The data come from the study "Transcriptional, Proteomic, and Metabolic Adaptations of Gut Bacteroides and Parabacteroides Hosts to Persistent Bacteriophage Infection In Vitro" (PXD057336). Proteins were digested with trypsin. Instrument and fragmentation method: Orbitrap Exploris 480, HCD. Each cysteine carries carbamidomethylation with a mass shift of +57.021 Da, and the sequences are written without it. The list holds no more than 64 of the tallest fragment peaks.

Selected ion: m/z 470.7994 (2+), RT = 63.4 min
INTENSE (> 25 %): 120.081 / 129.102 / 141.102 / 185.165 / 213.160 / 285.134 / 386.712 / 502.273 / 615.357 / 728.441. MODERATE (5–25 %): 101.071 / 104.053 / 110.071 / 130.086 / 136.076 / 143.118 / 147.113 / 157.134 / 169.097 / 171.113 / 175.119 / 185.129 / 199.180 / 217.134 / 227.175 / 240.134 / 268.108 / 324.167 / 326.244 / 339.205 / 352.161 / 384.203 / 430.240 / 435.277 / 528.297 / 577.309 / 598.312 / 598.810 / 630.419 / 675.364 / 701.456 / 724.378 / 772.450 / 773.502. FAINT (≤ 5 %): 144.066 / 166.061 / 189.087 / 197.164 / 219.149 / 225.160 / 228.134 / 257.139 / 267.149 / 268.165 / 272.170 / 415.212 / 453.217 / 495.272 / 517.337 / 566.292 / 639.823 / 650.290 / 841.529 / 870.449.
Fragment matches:
- 175.12: y1
- 502.27: y5
- 615.36: y6
- 728.44: y7
- 841.53: y8
- 213.16: b2
- 326.24: b3
- 185.17: a2
Call: VILIGNVGR
Confidence: 99%
Could also be: none in contention
Mods: none
Molecular formula: C42H77N13O11
Calculated monoisotopic mass: 939.5866 Da
Intensity explained: 40%
Protein match: Single-stranded DNA-binding protein (ssb, A0A415A0G3)
Protein's organism: Bacteroides intestinalis
Looks chimeric with: GLPFLHMK/2 at m/z 471.77, with y1 147.11, b2 171.11, b3 268.17, y3 415.21, y4 528.30, y5 675.36